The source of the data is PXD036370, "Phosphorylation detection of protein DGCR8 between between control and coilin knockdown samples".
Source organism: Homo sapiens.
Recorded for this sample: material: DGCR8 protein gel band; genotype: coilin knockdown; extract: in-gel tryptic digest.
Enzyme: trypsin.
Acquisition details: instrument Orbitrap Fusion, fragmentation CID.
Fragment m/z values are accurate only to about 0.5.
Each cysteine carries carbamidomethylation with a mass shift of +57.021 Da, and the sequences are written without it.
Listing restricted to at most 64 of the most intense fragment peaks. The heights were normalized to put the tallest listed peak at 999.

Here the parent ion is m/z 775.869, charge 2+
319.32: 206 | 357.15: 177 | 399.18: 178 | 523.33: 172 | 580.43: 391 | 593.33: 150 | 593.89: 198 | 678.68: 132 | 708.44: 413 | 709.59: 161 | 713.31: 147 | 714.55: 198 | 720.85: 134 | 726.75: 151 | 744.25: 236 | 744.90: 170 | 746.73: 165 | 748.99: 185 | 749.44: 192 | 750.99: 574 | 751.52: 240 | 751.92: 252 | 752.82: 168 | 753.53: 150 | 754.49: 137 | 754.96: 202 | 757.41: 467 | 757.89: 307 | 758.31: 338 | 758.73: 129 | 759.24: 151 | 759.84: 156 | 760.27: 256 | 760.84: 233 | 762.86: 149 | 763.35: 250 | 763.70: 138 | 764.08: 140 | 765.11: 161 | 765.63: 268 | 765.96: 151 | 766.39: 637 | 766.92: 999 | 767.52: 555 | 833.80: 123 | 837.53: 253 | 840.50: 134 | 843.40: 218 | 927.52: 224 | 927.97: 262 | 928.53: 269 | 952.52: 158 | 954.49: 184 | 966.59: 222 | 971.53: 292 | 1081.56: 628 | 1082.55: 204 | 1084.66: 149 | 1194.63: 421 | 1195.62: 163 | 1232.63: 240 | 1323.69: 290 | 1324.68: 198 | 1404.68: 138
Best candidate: NLELDEEGAGGFTAK, 0.99
PTMs: none
Monoisotopic mass: 1549.7260 Da
Protein match: Microprocessor complex subunit DGCR8 (DGCR8, Q8WYQ5)
Protein positions: 208-222
Species: Homo sapiens
Observed mass: 1549.723 Da
Peptide ends: one end was not made by the enzyme
Residues the ladder does not order: N1-L2, G8-A9, G11-F12, T13-A14
What each peak is: [(319.32, "y3"), (523.33, "y5"), (580.43, "y6"), (708.44, "y8"), (837.53, "y9"), (966.59, "y10"), (1081.56, "y11"), (1194.63, "y12"), (1323.69, "y13"), (357.15, "b3"), (714.55, "b6"), (843.40, "b7"), (971.53, "b9"), (1232.63, "b12"), (1404.68, "b14"), (954.49, "b9-NH3"), (766.92, "parent-H2O++"), (709.59, "y8 M+1"), (1082.55, "y11 M+1"), (1195.62, "y12 M+1"), (1324.68, "y13 M+1")]